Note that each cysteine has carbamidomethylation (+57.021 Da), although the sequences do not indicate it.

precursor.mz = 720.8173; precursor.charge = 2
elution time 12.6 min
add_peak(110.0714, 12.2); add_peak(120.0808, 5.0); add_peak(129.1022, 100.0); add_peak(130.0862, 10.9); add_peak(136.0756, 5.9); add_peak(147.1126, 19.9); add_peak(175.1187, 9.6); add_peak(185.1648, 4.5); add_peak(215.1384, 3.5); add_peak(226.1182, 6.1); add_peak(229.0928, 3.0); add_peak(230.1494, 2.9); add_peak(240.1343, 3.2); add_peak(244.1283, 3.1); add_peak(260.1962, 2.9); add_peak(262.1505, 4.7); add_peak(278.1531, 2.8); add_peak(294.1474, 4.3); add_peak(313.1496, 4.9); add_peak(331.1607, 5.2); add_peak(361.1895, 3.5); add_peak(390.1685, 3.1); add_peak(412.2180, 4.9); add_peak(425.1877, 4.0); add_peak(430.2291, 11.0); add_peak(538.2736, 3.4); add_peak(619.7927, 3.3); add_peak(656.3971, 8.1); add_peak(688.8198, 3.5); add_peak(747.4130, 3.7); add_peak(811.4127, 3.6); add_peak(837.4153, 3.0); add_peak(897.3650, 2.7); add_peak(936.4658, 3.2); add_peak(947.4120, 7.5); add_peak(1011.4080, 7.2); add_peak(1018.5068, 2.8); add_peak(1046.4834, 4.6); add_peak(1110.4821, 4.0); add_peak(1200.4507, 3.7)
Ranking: {"SDKVNEDDLMM(ox)K": "toss-up, 45%", "SDKVNEDDLM(ox)MK": "toss-up, 40%"}
Localization is not certain.
Organism: Acetivibrio thermocellus
Peak labels (top candidate):
129.1022  y1-H2O
130.0862  y1-NH3
147.1126  y1
230.1494  y2-CH4SO
294.1474  y2
313.1496  b3-H2O
331.1607  b3
361.1895  y3-CH4SO
412.2180  b4-H2O
425.1877  y3
430.2291  b4
538.2736  y4
619.7927  y10(2+)
688.8198  parent-CH4SO(2+)
897.3650  y7
947.4120  y8-CH4SO
1011.4080  y8
1046.4834  y9-CH4SO
1110.4821  y9

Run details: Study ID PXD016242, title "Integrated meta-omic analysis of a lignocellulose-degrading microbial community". Conditions of this sample: organism: SEM1b microbial consortium (Ruminiclostridium thermocellum, Coprothermobacter proteolyticus, Methanothermobacter thermautotrophicus and others); material: cells from culture; medium: spruce cellulose medium; time: 13 h. The peptides come from proteins digested with trypsin. Fragmentation was carried out by HCD, with Q Exactive as the instrument.